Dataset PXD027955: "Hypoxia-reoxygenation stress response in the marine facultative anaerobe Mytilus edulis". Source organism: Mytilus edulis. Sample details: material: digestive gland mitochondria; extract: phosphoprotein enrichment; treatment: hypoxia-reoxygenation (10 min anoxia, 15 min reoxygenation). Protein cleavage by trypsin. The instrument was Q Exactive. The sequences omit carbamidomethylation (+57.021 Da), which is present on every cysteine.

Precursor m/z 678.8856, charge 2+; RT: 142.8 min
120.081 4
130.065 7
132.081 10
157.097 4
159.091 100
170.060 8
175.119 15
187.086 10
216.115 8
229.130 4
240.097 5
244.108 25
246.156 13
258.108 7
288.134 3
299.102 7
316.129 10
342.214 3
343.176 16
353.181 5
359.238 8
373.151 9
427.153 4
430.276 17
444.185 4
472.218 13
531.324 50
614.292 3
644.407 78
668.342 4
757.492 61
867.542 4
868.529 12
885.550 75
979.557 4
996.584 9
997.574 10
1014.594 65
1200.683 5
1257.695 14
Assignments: {"y1 +R": 175.119, "y2 +A": 246.156, "y3 +I": 359.238, "y4 +A": 430.276, "y5 +T": 531.324, "y6 +L": 644.407, "y7 +L": 757.492, "y8 +Q": 885.550, "y9 +E": 1014.594, "y11 +GW": 1257.695, "b2 +VG": 157.097, "b3 +W": 343.176, "b4 +E": 472.218, "y2-NH3": 229.130, "y3-NH3": 342.214, "y8-H2O": 867.542, "y8-NH3": 868.529, "y9-H2O": 996.584, "y9-NH3": 997.574, "int(EQ-H2O)": 240.097, "int(GW)": 244.108, "int(EQ)": 258.108, "int(WE-CO)": 288.134, "int(WE)": 316.129, "int(GWE)": 373.151, "int(WEQ)": 444.185, "imm W": 159.091}
Candidates, best first:
#1 VGWEQLLTAIAR [99%]
Elemental formula: C62H101N17O17; Error: +0.4 ppm; Explained intensity: 89%; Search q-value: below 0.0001; Source protein: F-actin cross-linking protein (MEDL_7186, A0A8S3Q5J1); Species: Mytilus edulis; Order not shown by the fragments: none